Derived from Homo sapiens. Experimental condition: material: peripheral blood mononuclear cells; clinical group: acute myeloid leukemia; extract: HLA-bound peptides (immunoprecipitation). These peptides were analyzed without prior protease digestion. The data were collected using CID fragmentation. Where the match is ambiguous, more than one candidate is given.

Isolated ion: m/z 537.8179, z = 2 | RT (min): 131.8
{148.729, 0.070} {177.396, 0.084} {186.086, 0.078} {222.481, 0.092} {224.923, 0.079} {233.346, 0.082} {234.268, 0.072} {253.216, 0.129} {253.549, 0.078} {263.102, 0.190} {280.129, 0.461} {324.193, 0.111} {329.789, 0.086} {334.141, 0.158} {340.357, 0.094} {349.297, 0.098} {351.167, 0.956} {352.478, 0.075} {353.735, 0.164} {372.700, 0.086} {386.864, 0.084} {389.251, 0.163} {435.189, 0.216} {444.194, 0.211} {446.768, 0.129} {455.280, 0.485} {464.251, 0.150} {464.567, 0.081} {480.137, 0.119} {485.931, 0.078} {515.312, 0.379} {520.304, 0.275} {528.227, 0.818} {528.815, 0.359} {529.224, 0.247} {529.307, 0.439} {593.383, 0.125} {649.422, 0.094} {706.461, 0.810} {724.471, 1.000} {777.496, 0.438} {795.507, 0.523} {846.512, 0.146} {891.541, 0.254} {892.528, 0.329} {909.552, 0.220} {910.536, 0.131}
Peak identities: y2 at 280.129, y3 at 351.167, y4 at 464.251, y7 at 846.512, b6 at 724.471, b7 at 795.507, b8 at 909.552, b8²⁺ at 455.280, y2-NH3 at 263.102, y3-NH3 at 334.141, b3-H2O at 324.193, b5-H2O at 593.383, b6-H2O at 706.461, b6-H2O²⁺ at 353.735, b7-H2O at 777.496, b7-H2O²⁺ at 389.251, b8-H2O at 891.541, b8-NH3 at 892.528, b8-NH3²⁺ at 446.768, prec-H2O²⁺ at 528.815, prec-NH3²⁺ at 529.307, int AN at 186.086
Putative peptide: EVIRLIANF
P(correct): 99%
Modifications: none | Formula: C50H83N13O13 | Intensity explained: 67% | Bond coverage: 5 of 8 | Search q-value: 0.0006 | Observed mass: 1073.621 Da | Stretches of unproven order: E1-V2, I3-L5